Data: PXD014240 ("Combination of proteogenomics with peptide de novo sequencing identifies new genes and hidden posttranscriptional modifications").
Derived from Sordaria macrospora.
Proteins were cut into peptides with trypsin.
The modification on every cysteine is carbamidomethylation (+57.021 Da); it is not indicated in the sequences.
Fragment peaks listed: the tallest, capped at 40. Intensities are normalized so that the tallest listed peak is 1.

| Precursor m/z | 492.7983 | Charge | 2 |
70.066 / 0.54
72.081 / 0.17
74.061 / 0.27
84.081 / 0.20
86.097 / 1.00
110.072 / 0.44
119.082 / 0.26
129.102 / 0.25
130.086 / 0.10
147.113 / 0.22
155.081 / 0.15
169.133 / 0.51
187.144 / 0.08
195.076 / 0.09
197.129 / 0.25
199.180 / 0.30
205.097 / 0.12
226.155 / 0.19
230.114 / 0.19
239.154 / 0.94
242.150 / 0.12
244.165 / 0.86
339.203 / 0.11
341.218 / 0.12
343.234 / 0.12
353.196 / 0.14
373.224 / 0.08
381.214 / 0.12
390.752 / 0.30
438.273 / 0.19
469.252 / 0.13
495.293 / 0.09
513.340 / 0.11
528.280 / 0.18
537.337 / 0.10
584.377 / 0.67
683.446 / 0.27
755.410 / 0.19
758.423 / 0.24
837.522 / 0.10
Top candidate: FGPVAAVVPK 0.99
Chemical formula: C48H77N11O11
Theoretical neutral mass: 983.5804 Da
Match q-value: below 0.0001
Protein match: Uncharacterized protein (SMACR_03499, A0A8S8ZHW5)
Neutral mass: 983.582 Da
What each peak is:
70.07 → imm P
72.08 → imm V
84.08 → imm K-NH3
129.10 → y1-H2O
130.09 → y1-NH3
147.11 → y1
205.10 → b2
226.16 → y2-H2O
242.15 → VAA internal
244.17 → y2
339.20 → PVAA internal
341.22 → VAAV internal
343.23 → y3
390.75 → y8++
438.27 → PVAAV internal
513.34 → y5
537.34 → PVAAVV internal
584.38 → y6
683.45 → y7
837.52 → y9